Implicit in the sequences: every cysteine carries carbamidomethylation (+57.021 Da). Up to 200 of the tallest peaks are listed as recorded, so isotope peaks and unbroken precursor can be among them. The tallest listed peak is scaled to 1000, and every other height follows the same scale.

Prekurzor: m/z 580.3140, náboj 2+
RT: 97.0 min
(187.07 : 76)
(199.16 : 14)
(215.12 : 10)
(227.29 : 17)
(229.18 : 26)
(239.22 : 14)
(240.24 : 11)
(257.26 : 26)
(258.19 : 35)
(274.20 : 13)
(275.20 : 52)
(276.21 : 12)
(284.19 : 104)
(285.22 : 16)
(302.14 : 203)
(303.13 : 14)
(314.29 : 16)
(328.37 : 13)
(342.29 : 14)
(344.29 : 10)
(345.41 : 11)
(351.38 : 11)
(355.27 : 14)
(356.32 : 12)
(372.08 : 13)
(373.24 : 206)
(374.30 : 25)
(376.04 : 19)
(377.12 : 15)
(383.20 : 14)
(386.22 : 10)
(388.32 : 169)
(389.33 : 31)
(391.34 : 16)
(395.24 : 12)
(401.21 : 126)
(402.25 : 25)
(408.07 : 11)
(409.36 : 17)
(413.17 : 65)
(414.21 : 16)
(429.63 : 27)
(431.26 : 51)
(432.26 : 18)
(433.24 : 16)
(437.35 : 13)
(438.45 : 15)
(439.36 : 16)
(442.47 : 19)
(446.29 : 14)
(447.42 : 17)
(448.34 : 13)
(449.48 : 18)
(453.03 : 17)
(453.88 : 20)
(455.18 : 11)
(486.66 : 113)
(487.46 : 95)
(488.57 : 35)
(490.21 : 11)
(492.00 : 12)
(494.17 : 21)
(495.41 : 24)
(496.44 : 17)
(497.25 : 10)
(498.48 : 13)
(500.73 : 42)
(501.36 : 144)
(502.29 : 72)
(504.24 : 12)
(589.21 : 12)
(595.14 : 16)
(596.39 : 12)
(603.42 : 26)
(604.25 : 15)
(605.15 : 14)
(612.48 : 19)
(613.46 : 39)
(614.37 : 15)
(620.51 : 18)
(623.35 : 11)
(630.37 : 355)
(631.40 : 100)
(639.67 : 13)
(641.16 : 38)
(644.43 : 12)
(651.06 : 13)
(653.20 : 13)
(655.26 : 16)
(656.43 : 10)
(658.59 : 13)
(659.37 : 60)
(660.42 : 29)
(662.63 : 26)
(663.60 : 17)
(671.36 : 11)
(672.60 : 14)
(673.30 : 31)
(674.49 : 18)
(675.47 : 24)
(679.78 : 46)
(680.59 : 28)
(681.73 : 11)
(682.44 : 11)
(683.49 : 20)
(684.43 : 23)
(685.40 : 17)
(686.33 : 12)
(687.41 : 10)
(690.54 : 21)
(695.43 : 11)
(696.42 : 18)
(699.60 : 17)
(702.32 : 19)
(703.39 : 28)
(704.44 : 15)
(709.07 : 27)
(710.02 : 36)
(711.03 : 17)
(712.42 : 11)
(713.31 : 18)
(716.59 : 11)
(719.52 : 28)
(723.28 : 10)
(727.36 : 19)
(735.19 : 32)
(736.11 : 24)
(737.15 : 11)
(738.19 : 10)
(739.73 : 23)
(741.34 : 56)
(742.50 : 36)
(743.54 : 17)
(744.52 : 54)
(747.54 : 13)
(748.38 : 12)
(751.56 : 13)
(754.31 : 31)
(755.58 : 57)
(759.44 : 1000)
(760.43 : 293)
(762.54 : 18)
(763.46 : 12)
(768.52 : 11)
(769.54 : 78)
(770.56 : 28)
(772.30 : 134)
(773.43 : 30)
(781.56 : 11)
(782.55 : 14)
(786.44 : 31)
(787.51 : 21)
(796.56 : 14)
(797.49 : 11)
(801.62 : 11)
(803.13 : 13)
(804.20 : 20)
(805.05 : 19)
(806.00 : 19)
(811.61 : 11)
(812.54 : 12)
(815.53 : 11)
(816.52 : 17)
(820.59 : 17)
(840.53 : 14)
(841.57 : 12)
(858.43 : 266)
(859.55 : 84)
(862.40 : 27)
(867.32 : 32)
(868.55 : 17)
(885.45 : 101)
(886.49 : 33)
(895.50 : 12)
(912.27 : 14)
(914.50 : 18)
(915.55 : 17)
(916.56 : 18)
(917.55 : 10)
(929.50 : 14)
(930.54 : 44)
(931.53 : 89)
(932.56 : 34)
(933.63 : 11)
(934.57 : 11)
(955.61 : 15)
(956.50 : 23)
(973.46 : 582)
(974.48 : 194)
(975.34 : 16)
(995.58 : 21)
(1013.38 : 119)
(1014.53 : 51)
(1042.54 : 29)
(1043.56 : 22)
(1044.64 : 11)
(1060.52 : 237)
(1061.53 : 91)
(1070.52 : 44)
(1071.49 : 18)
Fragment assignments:
y2 +QK: 275.20
y3 +L: 388.32
y4 +L: 501.36
y5 +E: 630.37
y6 +E: 759.44
y7 +V: 858.43
y8 +D: 973.46
y9 +S: 1060.52
b2 +VS: 187.07
b3 +D: 302.14
b4 +V: 401.21
b6 +EE: 659.37
b7 +L: 772.30
b8 +L: 885.45
b9 +Q: 1013.38
y2-NH3: 258.19
y6-H2O: 741.34
y8-NH3: 956.50
y9-H2O: 1042.54
b3-H2O: 284.19
b7-H2O: 754.31
b9-H2O: 995.58
a4: 373.24
y3 13C: 389.33
b4 13C: 402.25
y5 13C: 631.40
b6 13C: 660.42
y6 13C: 760.43
b7 13C: 773.43
y7 13C: 859.55
b8 13C: 886.49
y8 13C: 974.48
b9 13C: 1014.53
y9 13C: 1061.53
Assignment: VSDVEELLQK
How sure: 0.99
Could also be: none found
Theoretical neutral mass: 1158.6132 Da
Source protein: Aspartate aminotransferase (B9G79_11495, A0A1Z3N9M2)
Measured neutral mass: 1158.613 Da
Residues whose order the peaks leave open: none

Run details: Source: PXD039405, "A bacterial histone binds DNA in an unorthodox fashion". Sample conditions: organism: Bdellovibrio bacteriovorus; material: cells; extract: sucrose gradient top fraction (soluble cytosolic proteins); method: LTQ Orbitrap Velos, CID, 120 min stepped gradient. The proteins had been digested by trypsin. Fragmentation used: CID. The fragment scans are low resolution (about ±0.5 m/z).